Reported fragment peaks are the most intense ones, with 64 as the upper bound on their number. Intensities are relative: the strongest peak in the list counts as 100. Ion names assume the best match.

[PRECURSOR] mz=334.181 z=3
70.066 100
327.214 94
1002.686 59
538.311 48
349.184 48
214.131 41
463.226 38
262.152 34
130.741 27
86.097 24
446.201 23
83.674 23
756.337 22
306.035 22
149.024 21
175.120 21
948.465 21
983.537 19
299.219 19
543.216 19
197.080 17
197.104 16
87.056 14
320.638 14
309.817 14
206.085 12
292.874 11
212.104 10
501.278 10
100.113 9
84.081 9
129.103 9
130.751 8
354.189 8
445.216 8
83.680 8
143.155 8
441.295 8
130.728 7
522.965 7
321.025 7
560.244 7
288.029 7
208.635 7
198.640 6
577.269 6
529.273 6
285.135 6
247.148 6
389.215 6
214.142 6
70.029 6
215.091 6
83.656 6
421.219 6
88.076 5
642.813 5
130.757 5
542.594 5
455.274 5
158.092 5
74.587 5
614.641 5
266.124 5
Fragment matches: {"175.120": "y1", "262.152": "y2", "349.184": "y3", "463.226": "y4", "577.269": "y5", "214.131": "b2", "327.214": "b3", "538.311": "b5", "158.092": "y1-NH3", "445.216": "y4-H2O", "446.201": "y4-NH3", "560.244": "y5-NH3", "197.104": "b2-NH3", "299.219": "a3", "212.104": "internal PN", "70.066": "immonium P", "86.097": "immonium L/I", "87.056": "immonium N"}
Best match: GRLPNNSSR
Probability correct: 0.99
Other possibilities: none in contention
Modifications: none | Molecular formula: C39H69N17O14 | Calculated mass: 999.5210 Da | Explained intensity: 52% | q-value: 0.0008 | Protein's organism: Homo sapiens | Order not fixed by the main ion series: G1-R2

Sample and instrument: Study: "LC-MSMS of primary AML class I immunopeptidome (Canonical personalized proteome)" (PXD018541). Species of origin: Homo sapiens. The sample: material: xenograft tumor from NSG mouse; clinical group: acute myeloid leukemia; extract: MHC class I peptides. These are peptides measured without any protease digest. Acquisition instrument: Q Exactive HF.